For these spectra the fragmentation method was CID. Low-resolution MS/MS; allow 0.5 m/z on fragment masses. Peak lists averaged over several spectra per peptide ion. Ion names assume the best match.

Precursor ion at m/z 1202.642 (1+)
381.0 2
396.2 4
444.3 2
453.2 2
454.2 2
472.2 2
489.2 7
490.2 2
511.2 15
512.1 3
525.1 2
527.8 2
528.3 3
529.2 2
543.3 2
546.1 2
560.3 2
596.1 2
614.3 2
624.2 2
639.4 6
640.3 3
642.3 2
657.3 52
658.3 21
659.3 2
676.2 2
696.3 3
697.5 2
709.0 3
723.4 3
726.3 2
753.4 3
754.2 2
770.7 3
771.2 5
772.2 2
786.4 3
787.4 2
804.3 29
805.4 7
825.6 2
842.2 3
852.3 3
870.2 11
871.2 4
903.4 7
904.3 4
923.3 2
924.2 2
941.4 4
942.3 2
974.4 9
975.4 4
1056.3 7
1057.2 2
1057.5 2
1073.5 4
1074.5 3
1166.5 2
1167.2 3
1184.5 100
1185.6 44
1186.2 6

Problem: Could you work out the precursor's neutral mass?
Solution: Applying (m/z − 1.00728) × 1 yields 1201.635 Da.

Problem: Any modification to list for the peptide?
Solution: None to report.

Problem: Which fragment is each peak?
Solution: 1184.5 -> p-H2O | 657.3 -> y7 | 804.3 -> y8 | 658.3 -> y7 iso1 | 870.2 -> b9 | 974.4 -> y10 | 805.4 -> y8 iso1 | 903.4 -> y9 | 975.4 -> y10 iso1 | 871.2 -> b9 iso1 | 1073.5 -> y11 | 904.3 -> y9 iso1 | 696.3 -> b7-H2O | 1074.5 -> y11 iso1

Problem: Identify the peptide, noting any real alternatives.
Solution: EVAVFPAGVADK, probability 99%

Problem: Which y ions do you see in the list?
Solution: y7, y8, y9, y10 and y11.

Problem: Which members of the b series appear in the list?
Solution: b9.